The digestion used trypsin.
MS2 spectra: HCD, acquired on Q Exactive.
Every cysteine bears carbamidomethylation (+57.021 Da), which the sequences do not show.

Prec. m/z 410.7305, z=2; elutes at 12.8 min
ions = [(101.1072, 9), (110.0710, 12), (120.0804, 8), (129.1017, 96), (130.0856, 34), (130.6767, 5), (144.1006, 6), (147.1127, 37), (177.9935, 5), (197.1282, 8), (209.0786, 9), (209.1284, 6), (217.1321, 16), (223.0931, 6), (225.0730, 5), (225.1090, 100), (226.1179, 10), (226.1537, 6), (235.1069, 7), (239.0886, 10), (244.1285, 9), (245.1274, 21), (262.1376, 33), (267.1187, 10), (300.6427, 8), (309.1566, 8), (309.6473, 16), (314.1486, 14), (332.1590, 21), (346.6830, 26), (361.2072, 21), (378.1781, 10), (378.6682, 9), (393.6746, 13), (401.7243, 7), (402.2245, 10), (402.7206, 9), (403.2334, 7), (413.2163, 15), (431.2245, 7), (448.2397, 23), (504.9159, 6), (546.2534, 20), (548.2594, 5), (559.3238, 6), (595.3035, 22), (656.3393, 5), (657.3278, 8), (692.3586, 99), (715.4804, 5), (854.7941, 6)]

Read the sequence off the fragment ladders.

The 2+ precursor ion, m/z 410.7305, has neutral mass 819.446 Da.

Stepping through the y ions from the C-terminus, beginning from water plus a proton (19.018):
y1 147.1127: +128.0949 = K
y2 262.1376: +115.0249 = D
y3 361.2072: +99.0696 = V
y4 448.2397: +87.0325 = S
y5 595.3035: +147.0638 = F
y6 692.3586: +97.0551 = P
MH+ minus the last y ion: 128.10 = K

b ions, from the N-terminus, starting at a proton (1.007):
b2 226.1537: +225.1464 = a gap that may be K + P (this step gives no order)
b? 559.3238: +333.1701 = residues not identified by this step
From the last b ion to the whole peptide (MH+, less water): 243.12 = a gap that may be D + K, or G + W, or R + S (this step gives no order)

Match: KPFSVDK, calculated mass 819.449 Da.

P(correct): 0.99
Ions assigned: {"y1": 147.1127, "y2": 262.1376, "y3": 361.2072, "y4": 448.2397, "y5": 595.3035, "y6": 692.3586, "y6++": 346.6830, "b2": 226.1537, "b5": 559.3238, "y1-H2O": 129.1017, "y1-NH3": 130.0856, "y2-H2O": 244.1285, "b2-NH3": 209.1284, "b6-H2O": 656.3393, "b6-NH3": 657.3278, "a1": 101.1072, "parent-H2O++": 401.7243, "parent-NH3++": 402.2245, "int(PF-CO)": 217.1321, "int(FS)": 235.1069, "int(PF)": 245.1274, "int(PFS-H2O)": 314.1486, "int(PFS)": 332.1590, "int(PFSV)": 431.2245, "int(PFSVD)": 546.2534, "immonium F": 120.0804}